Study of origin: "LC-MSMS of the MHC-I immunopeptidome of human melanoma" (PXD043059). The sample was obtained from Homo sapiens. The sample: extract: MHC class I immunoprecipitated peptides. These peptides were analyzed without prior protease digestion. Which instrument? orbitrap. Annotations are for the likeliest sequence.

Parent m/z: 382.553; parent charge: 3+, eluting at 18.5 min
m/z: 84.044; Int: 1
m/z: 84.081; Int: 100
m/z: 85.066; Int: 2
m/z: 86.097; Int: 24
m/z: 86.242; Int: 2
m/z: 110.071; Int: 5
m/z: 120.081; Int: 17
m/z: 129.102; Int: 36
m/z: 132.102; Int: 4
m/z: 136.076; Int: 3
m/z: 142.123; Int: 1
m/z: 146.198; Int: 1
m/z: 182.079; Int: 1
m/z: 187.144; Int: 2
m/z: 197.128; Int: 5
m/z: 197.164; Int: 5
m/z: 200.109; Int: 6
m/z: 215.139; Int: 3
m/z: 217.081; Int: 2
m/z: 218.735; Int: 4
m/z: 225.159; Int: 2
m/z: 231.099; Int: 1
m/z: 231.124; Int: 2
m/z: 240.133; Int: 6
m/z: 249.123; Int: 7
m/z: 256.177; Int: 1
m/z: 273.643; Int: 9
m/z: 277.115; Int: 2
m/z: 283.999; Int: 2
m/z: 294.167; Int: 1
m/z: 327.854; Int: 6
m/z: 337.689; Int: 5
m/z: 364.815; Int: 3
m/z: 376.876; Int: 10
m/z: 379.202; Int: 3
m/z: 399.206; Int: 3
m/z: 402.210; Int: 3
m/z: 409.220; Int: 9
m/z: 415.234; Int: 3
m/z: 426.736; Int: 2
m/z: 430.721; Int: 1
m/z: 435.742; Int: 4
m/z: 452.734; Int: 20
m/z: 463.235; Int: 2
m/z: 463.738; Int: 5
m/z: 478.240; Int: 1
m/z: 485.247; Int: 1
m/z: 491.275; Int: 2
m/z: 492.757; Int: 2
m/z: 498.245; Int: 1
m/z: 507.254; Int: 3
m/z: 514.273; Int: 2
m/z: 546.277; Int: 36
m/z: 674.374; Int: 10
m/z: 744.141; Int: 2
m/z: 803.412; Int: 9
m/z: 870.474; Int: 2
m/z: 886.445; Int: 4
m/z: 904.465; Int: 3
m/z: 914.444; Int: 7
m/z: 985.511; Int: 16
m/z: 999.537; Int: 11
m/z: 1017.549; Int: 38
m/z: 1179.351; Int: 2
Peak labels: y3 +RSF at 409.220 | y4 +H at 546.277 | y4++ at 273.643 | y5 +K at 674.374 | y5++ at 337.689 | y6 +E at 803.412 | y6++ at 402.210 | y7 +T at 904.465 | y7++ at 452.734 | y8 +L at 1017.549 | y7-H2O at 886.445 | y8-H2O at 999.537 | b2-NH3 at 225.159 | p-NH3+++ at 376.876 | int. LT-CO at 187.144 | int. LT-H2O at 197.128 | int. LT at 215.139 | int. TE at 231.099 | int. HR at 294.167 | imm(E-H2O) at 84.044 | imm(K-NH3) at 84.081 | imm(L/I) at 86.097 | imm(H) at 110.071 | imm(F) at 120.081
Assignment: KLTEKHRSF 99%
Chemical formula: C51H84N16O14
Theoretical neutral mass: 1144.6353 Da
Explained intensity: 67%
Bond coverage: 6 of 8
From protein: Endoplasmic reticulum-Golgi intermediate compartment protein 3 (ERGIC3, Q9Y282)
Location: 333-341